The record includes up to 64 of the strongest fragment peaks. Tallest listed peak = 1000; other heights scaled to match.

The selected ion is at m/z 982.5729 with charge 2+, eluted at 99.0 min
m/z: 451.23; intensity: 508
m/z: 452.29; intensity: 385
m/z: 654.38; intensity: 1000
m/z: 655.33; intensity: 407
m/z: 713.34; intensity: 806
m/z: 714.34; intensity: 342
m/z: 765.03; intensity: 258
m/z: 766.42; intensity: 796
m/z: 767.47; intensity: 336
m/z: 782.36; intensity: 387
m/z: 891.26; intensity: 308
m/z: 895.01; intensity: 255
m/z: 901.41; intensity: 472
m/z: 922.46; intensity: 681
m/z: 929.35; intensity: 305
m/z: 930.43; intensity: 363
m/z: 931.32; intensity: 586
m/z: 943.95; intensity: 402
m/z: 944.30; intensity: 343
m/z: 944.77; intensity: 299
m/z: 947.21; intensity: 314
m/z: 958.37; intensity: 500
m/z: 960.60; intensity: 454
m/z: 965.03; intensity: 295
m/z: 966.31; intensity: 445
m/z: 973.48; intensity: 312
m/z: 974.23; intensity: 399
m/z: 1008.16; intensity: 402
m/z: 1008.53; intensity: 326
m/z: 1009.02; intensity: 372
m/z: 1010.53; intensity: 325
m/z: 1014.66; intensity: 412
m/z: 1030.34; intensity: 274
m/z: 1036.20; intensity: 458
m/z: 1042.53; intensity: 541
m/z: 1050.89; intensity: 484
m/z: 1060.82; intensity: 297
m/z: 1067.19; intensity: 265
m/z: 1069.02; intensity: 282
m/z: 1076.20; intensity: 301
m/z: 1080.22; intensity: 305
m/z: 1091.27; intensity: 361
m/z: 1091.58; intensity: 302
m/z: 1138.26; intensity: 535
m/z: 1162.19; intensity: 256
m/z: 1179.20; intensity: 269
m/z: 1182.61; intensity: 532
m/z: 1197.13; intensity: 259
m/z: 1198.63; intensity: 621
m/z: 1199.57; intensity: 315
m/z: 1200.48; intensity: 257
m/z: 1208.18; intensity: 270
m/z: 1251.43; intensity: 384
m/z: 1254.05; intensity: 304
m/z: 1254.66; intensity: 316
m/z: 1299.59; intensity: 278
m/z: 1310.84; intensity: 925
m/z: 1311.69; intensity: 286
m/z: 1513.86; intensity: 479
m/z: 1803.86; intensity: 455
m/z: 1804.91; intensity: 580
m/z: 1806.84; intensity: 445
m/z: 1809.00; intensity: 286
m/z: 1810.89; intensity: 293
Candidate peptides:
#1 [TMTpro]-FSDGAFLGVTTLK[TMTpro], probability 99%
Modified residues: a TMTpro tag on the N-terminus and a TMTpro tag on K13
Chemical formula: C79[13C]14H148N16[15N]4O25
Monoisotopic mass: 1963.1276 Da
Precursor mass error: +1.9 ppm
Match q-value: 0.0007
Organism: Macaca mulatta
Fragment assignments: 451.23 -> y1 | 766.42 -> y4 | 922.46 -> y6 | 1182.61 -> y8 | 1254.05 -> y9 | 1310.84 -> y10 | 713.34 -> y11++ | 654.38 -> b3 | 782.36 -> b5 | 929.35 -> b6 | 1042.53 -> b7 | 1198.63 -> b9 | 1299.59 -> b10 | 1513.86 -> b12 | 973.48 -> parent-H2O++ | 655.33 -> b3 M+1 | 767.47 -> y4 M+1 | 1199.57 -> b9 M+1 | 1311.69 -> y10 M+1

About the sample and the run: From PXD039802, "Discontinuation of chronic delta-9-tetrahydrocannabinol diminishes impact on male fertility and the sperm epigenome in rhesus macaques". organism=Macaca mulatta. Sample details: run type: fraction series; material: seminal fluid; mixed conditions: pre-THC, moderate THC, heavy THC and post-discontinuation samples plus pooled reference. Digest: trypsin. Spectra from Orbitrap Fusion. Fragment m/z values are accurate only to about 0.5.